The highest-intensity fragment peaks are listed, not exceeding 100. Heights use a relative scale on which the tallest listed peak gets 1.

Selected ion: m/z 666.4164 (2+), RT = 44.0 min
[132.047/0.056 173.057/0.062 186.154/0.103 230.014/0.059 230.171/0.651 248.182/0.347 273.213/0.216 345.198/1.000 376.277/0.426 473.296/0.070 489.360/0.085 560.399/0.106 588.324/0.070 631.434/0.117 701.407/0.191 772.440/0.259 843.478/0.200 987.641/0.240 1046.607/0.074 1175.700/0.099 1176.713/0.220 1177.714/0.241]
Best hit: (+229.16)-N(+0.98)GVSLAALK(+229.16)
Reliability: firm
Mods: a TMT 6/10/11-plex tag on the N-terminus, deamidation on N1 and a TMT 6/10/11-plex tag on K9; Monoisotopic mass: 1330.8226 Da; Precursor mass error: -3.3 ppm; Share of listed intensity explained: 70%; Bonds covered: 6 of 8; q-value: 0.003; Precursor neutral mass: 1330.818 Da; Order taken from the database: G2-S4
Identified fragments: 345.198: b1, 230.171: tag ion, 376.277: y1, 772.440: b6, 987.641: y8, 843.478: b7, 701.407: b5, 631.434: y4, 560.399: y3, 489.360: y2, 473.296: a3, 588.324: b4

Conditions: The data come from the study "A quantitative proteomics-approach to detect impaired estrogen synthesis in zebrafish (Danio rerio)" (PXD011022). Sample species: Danio rerio. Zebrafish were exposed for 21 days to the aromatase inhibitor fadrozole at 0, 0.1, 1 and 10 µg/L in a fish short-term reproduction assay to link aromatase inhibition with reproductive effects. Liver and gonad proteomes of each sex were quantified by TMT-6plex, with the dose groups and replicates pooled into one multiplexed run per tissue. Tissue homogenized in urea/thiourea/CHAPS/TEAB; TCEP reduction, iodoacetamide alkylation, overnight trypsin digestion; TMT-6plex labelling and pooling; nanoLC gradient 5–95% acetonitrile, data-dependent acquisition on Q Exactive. Sample conditions: material: testis; time: 21 days exposure. Digestion of the proteins employed trypsin. Instrument for these spectra: Q Exactive.